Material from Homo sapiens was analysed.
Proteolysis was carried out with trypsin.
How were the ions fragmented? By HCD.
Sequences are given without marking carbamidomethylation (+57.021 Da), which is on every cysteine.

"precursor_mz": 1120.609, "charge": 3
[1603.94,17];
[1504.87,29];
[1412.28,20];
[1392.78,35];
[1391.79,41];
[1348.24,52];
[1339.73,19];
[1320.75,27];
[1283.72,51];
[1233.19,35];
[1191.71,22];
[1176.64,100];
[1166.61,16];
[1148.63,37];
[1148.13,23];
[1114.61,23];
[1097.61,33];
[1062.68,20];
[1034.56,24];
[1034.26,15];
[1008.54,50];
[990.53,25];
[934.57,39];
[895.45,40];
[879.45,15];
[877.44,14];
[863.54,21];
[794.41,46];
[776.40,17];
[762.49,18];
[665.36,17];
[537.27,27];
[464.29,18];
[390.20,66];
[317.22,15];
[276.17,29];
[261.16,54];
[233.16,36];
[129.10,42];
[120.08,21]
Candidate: IFEFKETLGTGAFSEVVLAEEKATGKLFAVK
Match confidence: very high
Intensity explained: 93% | Bond coverage: 20 of 30 | Source protein: Calcium/calmodulin-dependent protein kinase type 1D (CAMK1D, Q8IU85) | Protein positions: 22-52 | Measured neutral mass: 3358.805 Da | Residues whose order the peaks leave open: I1-F2, G11-V16, G25-L27, A29-K31
Interpreted peaks:
1176.64 → y23++
390.20 → b3
261.16 → b2
1348.24 → y26++
1283.72 → y25++
1008.54 → b8
794.41 → b6
129.10 → y1-H2O
1391.79 → y13
895.45 → b7
934.57 → y9
1148.63 → y22++ isotope
233.16 → a2
1233.19 → y24++
1097.61 → y21++
276.17 → int. FK
1504.87 → y14
537.27 → b4
1320.75 → y12
990.53 → b8-H2O
1148.13 → y22++
1114.61 → prec-H2O+++
1191.71 → y11
120.08 → imm F
863.54 → y8
1412.28 → y27++
1062.68 → y10
1339.73 → y26-NH3++
464.29 → y4
762.49 → y7
776.40 → b6-H2O
665.36 → b5
1603.94 → y15
1166.61 → b10
317.22 → y3
877.44 → b7-H2O